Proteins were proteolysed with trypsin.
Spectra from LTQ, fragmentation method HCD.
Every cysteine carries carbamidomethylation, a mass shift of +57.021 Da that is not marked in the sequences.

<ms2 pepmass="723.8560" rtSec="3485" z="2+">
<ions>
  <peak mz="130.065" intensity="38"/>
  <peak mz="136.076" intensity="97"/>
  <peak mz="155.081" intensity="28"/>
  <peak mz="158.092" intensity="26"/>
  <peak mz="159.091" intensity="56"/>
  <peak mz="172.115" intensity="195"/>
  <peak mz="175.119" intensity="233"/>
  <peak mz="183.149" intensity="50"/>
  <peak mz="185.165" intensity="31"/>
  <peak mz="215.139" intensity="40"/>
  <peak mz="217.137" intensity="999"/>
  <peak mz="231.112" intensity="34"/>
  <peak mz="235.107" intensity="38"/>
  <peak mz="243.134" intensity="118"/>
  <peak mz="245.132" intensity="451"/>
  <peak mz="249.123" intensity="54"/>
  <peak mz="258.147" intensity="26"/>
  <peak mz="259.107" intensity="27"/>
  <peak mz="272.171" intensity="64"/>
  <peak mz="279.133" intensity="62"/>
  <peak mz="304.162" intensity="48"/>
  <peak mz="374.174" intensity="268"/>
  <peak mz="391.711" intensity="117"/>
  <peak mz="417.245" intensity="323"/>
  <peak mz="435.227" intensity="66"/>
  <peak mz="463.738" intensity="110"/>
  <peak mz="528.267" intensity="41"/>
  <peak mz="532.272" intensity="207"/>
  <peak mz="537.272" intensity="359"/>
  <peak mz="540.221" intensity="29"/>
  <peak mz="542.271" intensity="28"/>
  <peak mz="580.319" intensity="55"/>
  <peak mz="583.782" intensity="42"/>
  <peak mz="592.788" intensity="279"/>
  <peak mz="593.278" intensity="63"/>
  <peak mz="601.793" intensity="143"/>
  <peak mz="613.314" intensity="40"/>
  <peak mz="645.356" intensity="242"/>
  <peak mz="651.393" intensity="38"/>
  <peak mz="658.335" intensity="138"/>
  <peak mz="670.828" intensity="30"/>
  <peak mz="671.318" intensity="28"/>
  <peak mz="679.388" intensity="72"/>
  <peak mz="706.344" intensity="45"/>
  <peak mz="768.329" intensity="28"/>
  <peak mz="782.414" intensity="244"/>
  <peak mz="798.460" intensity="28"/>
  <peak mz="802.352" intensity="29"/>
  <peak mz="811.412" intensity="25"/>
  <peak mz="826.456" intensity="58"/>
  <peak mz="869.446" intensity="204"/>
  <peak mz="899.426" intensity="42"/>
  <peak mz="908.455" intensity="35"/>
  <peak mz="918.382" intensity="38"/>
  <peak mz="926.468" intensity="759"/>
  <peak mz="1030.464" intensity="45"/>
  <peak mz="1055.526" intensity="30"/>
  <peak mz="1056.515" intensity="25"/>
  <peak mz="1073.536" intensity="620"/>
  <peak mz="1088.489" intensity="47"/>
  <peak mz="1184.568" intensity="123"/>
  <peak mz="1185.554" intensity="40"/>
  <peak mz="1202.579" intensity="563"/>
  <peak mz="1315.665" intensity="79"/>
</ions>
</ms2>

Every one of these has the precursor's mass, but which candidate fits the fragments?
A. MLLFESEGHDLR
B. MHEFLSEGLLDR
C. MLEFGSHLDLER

C; MLEFGSHLDLER.

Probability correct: 0.99
Fragment matches: {"158.092": "y1-NH3", "175.119": "y1", "215.139": "internal LE-CO", "217.137": "a2", "243.134": "internal LE", "245.132": "b2", "304.162": "y2", "374.174": "b3", "391.711": "y6++", "417.245": "y3", "435.227": "y7++", "463.738": "y8++", "528.267": "y9-H2O++", "532.272": "y4", "537.272": "y9++", "592.788": "y10-H2O++", "593.278": "y10-NH3++", "601.793": "y10++", "645.356": "y5", "658.335": "y11++", "782.414": "y6", "802.352": "b7", "869.446": "y7", "908.455": "y8-H2O", "926.468": "y8", "1030.464": "b9", "1055.526": "y9-H2O", "1056.515": "y9-NH3", "1073.536": "y9", "1184.568": "y10-H2O", "1185.554": "y10-NH3", "1202.579": "y10", "1315.665": "y11"}